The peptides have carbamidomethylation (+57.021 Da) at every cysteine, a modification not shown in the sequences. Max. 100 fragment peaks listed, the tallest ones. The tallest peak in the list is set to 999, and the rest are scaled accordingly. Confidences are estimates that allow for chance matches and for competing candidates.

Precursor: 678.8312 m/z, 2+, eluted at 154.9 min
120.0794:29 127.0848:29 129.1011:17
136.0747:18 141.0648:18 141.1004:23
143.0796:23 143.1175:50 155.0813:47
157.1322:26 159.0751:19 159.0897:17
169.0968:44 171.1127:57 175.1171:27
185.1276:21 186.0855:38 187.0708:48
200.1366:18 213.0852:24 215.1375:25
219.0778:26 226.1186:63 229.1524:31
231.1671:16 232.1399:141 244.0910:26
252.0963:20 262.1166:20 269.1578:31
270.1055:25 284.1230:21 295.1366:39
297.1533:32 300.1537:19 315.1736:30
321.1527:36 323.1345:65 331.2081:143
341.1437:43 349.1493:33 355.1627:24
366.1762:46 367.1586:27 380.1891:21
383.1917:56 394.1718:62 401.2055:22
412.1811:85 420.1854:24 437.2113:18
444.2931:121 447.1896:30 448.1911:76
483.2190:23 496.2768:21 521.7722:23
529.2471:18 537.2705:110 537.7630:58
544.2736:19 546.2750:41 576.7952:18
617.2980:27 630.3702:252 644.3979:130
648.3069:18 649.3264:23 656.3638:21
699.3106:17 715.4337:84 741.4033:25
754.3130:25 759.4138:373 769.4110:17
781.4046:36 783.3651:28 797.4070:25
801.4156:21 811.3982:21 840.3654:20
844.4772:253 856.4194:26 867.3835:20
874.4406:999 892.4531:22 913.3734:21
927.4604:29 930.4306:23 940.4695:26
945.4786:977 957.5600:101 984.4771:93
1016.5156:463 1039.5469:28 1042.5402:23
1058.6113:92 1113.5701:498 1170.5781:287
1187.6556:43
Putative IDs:
  ADGPAADEWIVGR	99%
Modifications: none | Elemental formula: C59H89N17O20 | Monoisotopic mass: 1355.6470 Da | Error: +0.6 ppm | Cleavages seen: 11 of 12 | Observed mass: 1355.648 Da | Cleavage: one end was not made by the enzyme
Annotated peaks: 127.0848 internal GP-CO; 141.1004 internal PA-CO; 143.0796 internal AA; 155.0813 internal GP; 159.0751 a(2); 159.0897 Imm-W; 169.0968 internal PA; 175.1171 y(1); 187.0708 b(2); 226.1186 internal GPA; 232.1399 y(2); 244.0910 b(3); 270.1055 internal DGP; 297.1533 internal GPAA; 323.1345 b(4)-H2O; 331.2081 y(3); 341.1437 b(4); 355.1627 internal PAAD; 394.1718 b(5)-H2O; 412.1811 b(5); 444.2931 y(4); 483.2190 b(6); 576.7952 y(11)-H2O++; 630.3702 y(5); 741.4033 y(6)-H2O; 759.4138 y(6); 856.4194 y(7)-H2O; 874.4406 y(7); 913.3734 b(9); 927.4604 y(8)-H2O; 945.4786 y(8); 1016.5156 y(9); 1113.5701 y(10); 1170.5781 y(11)

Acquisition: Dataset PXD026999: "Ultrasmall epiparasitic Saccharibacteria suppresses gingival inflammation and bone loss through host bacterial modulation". Source species: Schaalia odontolytica. Conditions of this sample: material: cell wall; medium: brain heart infusion (BHI) broth; time: 24 h growth; extract: mutanolysin-released cell wall proteins. Proteolytic enzyme: trypsin. What were the spectra measured on? Orbitrap Fusion.